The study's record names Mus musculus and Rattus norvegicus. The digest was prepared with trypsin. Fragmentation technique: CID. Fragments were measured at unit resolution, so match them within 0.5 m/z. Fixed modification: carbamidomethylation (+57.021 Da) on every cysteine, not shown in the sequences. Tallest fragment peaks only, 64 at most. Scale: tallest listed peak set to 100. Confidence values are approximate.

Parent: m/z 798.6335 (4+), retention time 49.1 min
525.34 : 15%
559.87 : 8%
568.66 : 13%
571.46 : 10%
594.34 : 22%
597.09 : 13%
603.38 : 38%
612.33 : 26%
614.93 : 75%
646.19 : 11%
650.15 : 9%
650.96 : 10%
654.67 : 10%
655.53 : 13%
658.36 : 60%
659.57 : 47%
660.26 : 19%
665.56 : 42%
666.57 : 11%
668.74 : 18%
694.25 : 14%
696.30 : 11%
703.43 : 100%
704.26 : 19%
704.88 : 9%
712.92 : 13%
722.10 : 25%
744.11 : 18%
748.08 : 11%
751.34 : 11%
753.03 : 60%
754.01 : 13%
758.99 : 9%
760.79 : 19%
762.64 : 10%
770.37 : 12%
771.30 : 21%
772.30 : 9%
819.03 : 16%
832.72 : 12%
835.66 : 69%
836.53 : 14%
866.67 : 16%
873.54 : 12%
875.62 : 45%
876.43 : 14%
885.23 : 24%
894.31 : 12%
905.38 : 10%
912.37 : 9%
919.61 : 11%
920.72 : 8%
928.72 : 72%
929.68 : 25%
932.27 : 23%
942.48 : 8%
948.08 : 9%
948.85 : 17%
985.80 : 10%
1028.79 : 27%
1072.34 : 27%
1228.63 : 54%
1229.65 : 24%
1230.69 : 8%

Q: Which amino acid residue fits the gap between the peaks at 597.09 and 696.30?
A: Spacing 99.21 -> valine (V), residue mass 99.07.

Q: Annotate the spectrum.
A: 658.36 [y6] | 873.54 [y8 +SK] | 1228.63 [y11 +PEE] | 614.93 [y11^2+] | 665.56 [y12^2+ +T] | 835.66 [y15^2+ +LNI] | 885.23 [y16^2+ +V] | 928.72 [y17^2+ +S] | 1028.79 [y19^2+ +SI] | 1072.34 [y20^2+ +S] | 597.09 [b5] | 696.30 [b6 +V] | 912.37 [b8 +SE] | 525.34 [b9^2+ +H] | 612.33 [b11^2+ +SS] | 668.74 [b12^2+ +I] | 875.62 [b16^2+] | 932.27 [b17^2+ +I] | 894.31 [b8-H2O] | 753.03 [b14-H2O^2+] | 1229.65 [y11 isotope]

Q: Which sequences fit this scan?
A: [Gln->pyro-Glu]-QTHSCVSEHSSISVLNITPEESKPSEVAR
Probability correct: 99%